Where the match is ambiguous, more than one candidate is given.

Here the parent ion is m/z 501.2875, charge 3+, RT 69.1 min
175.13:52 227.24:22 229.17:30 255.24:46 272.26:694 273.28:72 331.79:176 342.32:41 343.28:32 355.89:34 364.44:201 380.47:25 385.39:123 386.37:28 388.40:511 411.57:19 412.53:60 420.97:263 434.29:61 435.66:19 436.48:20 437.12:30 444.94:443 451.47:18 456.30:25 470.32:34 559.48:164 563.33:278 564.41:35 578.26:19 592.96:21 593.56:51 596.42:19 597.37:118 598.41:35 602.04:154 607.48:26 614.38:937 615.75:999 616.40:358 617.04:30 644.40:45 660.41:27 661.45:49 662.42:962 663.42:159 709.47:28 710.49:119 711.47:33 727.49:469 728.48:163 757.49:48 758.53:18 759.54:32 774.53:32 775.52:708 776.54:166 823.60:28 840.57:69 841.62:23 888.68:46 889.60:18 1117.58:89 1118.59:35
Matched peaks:
mz,ion
615.75,b8++
662.42,b3
614.38,y5
775.52,b4
272.26,y2
388.40,b4++
727.49,y6
444.94,b5++
563.33,b2
420.97,y7++
364.44,y6++
331.79,b3++
776.54,b4 13C
559.48,b7++
728.48,y6 13C
663.42,b3 13C
385.39,y3
710.49,y6-NH3
597.37,y5-NH3
1117.58,b7
840.57,y7
434.29,b1
175.13,y1
757.49,b4-H2O
255.24,y2-NH3
888.68,b5
644.40,b3-H2O
564.41,b2 13C
1118.59,b7 13C
598.41,y5-NH3 13C
470.32,y8++
711.47,y6-NH3 13C
386.37,y3 13C
709.47,y6-H2O
841.62,y7 13C
758.53,b4-H2O 13C
889.60,b5 13C
Interpretation: [+304.2054]-EEVLLDNIPR [99%]
Modifications: an iTRAQ 8-plex tag on the N-terminus
Molecular formula: C59[13C]7H112N17[15N]O21
Calculated monoisotopic mass: 1500.8455 Da
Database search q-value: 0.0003
Order taken from the database: D6-N7

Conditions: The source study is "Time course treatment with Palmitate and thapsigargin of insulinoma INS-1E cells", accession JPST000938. Source organism: Rattus rattus. Sample conditions: material: INS-1E insulinoma cells; strain: INS-1E. Enzyme used for proteolysis: trypsin. Acquired on LTQ Orbitrap Velos with CID. The fragment scans are low resolution (about ±0.5 m/z).